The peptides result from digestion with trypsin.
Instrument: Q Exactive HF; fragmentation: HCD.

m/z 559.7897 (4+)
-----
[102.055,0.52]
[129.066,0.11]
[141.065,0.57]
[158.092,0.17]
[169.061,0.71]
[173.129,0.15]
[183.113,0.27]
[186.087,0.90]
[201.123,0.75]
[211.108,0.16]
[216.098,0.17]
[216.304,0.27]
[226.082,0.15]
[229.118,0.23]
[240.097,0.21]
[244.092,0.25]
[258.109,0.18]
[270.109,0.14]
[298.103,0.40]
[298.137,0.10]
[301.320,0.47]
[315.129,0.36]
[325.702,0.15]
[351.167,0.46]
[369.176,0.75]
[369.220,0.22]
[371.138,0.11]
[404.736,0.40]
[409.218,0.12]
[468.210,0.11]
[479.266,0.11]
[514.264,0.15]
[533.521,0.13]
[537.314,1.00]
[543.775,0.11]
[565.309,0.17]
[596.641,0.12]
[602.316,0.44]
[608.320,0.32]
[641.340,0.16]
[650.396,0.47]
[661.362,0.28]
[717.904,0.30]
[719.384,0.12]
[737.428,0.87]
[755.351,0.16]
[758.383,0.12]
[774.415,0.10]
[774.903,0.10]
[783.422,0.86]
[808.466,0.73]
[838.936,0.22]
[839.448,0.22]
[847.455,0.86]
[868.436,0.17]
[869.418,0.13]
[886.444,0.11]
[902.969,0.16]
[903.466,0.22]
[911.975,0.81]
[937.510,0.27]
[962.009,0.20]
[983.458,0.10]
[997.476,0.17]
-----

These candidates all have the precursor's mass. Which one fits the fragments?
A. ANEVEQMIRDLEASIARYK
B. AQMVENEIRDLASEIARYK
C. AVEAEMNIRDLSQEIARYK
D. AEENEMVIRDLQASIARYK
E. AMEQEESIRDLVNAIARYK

Result: A, ANEVEQMIRDLEASIARYK.

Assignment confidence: confident, 99%
Assigned peaks:
y4+: 537.31
b2+: 186.09
y6+: 737.43
y14++: 847.46
y13++: 783.42
y15++: 911.98
int(SI): 201.12
y7+: 808.47
b2-NH3+: 169.06
immonium E: 102.06
y5+: 650.40
y7++: 404.74
b3-NH3+: 298.10
b3+: 315.13
y15+++: 608.32
y12++: 717.90
y11++: 661.36
int(SI-H2O): 183.11
y8+: 937.51
int(NE): 244.09
int(EV): 229.12
y6++: 369.22
y15-NH3++: 903.47
y14-NH3++: 838.94
int(EQ-H2O): 240.10
int(EQ): 258.11
a2+: 158.09
y14+++: 565.31
int(NE-CO): 216.10
int(EV-H2O): 211.11
y16+++: 641.34
y15-H2O++: 902.97
int(RDLE): 514.26
int(NE-H2O): 226.08
y5++: 325.70
int(SI-CO): 173.13
y13-H2O++: 774.42